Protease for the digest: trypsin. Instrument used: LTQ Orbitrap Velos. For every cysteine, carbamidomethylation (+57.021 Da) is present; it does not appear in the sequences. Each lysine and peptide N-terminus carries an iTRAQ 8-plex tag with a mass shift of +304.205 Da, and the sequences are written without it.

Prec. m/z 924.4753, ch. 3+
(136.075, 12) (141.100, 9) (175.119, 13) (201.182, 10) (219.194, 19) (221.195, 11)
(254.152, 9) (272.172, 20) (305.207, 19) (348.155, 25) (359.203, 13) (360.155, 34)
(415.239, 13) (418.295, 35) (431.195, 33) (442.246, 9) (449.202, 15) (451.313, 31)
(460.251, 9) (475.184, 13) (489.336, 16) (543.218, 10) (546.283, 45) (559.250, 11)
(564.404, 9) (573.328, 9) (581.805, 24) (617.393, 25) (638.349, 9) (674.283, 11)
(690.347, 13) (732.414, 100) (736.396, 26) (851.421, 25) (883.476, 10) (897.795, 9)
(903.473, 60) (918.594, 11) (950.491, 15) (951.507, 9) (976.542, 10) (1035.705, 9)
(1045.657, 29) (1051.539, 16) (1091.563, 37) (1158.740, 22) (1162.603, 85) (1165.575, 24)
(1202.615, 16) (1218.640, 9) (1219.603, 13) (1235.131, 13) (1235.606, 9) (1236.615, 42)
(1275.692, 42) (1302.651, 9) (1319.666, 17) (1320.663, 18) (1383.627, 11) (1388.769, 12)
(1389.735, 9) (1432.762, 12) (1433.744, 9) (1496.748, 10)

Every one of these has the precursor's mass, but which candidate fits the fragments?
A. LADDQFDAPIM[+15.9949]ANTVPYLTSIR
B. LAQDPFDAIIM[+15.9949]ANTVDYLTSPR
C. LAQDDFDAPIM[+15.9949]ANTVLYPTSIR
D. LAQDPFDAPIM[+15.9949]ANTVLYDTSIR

Answer: B

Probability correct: 0.99
Marked peaks:
732.414  b4
1162.603  b8
1275.692  b9
1236.615  y11
1091.563  b7
418.295  b1
360.155  int. DPF
736.396  y6
851.421  y7
617.393  b3
1165.575  y10
272.172  y2
489.336  b2
1051.539  y9
950.491  y8
359.203  y3
1219.603  y11-NH3
175.119  y1
475.184  int. DPFD
136.075  imm. Y
1388.769  b10
976.542  b6
1496.748  y13
573.328  y5
442.246  y4-H2O
460.251  y4